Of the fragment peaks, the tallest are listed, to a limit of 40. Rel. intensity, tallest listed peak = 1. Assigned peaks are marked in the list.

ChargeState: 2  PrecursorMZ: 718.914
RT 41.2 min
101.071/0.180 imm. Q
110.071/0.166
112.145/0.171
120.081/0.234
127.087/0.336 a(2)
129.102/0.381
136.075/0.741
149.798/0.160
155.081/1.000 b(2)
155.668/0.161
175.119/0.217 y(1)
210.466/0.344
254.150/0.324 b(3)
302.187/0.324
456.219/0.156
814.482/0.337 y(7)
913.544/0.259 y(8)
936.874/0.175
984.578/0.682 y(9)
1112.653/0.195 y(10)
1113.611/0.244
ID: GPVAQAVITQTPVR [99%]
Bond coverage: 7 of 13 | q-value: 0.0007 | Source protein: Aldehyde dehydrogenase (PHATRDRAFT_31906, B7FPN7) | Protein's organism: Phaeodactylum tricornutum | Neutral mass: 1435.813 Da | Residues whose order the peaks leave open: G1-P2, I8-V13

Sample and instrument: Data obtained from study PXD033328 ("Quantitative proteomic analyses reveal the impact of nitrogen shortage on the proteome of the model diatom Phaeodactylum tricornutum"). Taxonomy: Phaeodactylum tricornutum. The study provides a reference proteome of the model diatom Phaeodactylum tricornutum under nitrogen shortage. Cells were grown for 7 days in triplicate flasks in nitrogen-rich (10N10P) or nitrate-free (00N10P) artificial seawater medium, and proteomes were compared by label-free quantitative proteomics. The sample: strain: Pt1 CCMP2561; material: cells; time: 7 days. The sample was digested using trypsin. Recorded with HCD fragmentation (instrument: Q Exactive HF).